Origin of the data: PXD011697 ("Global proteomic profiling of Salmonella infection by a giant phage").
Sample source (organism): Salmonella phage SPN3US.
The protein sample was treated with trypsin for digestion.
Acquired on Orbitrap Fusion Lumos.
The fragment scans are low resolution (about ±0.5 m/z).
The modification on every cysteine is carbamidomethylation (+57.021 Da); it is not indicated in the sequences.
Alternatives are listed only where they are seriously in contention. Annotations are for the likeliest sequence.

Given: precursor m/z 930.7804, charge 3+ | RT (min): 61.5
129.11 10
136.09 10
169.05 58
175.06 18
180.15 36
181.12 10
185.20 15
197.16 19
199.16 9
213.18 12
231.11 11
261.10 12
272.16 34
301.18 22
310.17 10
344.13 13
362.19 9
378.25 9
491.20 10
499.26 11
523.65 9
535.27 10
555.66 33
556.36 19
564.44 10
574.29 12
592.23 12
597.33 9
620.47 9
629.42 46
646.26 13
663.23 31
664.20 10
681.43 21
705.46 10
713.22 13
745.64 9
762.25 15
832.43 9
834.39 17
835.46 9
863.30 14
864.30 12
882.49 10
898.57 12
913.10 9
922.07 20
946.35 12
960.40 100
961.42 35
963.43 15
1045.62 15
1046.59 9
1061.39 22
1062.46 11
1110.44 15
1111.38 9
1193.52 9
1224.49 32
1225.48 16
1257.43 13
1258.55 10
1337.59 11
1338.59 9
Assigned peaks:
ion	m/z
y(1) +R	175.06
y(4) +ACE	535.27
y(6) +GA	663.23
y(7) +V	762.25
y(8) +T	863.30
y(9) +P	960.40
y(10) +T	1061.39
y(11) +Y	1224.49
y(12) +I	1337.59
b(2) +LV	213.18
b(5) +QNH	592.23
b(6) +L	705.46
b(7) +E	834.39
b(8) +E	963.43
b(9) +M[Oxidation]	1110.44
b(9)²⁺	555.66
b(10) +M[Oxidation]	1257.43
b(10)²⁺	629.42
b(5)-H2O	574.29
b(8)-NH3	946.35
imm. Y	136.09
y(6) isotope	664.20
b(7) isotope	835.46
y(9) isotope	961.42
y(10) isotope	1062.46
b(9) isotope	1111.38
b(10) isotope	1258.55
y(12) isotope	1338.59
Candidate: LVQNHLEEM[Oxidation]M[Oxidation]PVIYTPTVGAACER (99%)
PTMs: oxidation on M9 and oxidation on M10
Calculated mass: 2789.3187 Da
Mass error: +0.3 ppm
Intensity explained: 51%
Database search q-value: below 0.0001
Measured neutral mass: 2789.319 Da